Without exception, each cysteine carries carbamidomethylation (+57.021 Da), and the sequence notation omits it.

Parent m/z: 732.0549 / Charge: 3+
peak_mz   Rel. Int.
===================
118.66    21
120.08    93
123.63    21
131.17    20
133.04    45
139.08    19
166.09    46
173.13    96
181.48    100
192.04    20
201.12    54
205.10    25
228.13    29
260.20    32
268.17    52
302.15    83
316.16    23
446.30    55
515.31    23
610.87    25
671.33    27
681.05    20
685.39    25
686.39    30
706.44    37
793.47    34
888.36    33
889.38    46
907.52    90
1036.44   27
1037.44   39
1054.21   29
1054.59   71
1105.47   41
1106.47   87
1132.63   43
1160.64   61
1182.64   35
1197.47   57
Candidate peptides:
  SIENNLNLNQFNSFISVIK: high, 90%
Chemical formula: C98H156N26O31
Mass error: -0.1 ppm
Explained intensity: 34%
Bonds covered: 8 of 18
Protein's organism: Homo sapiens
Peptide ends: one end was not made by the enzyme
Order not shown by the fragments: S1-I2, E3-L6, N7-N9, N12-S13, F14-I15, S16-V17, I18-K19
Matched peaks: 260.20 y2, 446.30 y4, 706.44 y6, 907.52 y8, 1054.59 y9, 1182.64 y10, 201.12 b2, 671.33 b6, 173.13 a2, 120.08 imm. F

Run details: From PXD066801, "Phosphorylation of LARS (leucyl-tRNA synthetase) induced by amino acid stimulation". In terms of species, the sample is from Homo sapiens. Conditions of this sample: strain: HEK293T; material: cells; genotype: overexpression of FLAG-tagged LARS; extract: anti-FLAG affinity purification, in-gel digest of LARS band. Proteolysis: trypsin. Instrument: Orbitrap Eclipse.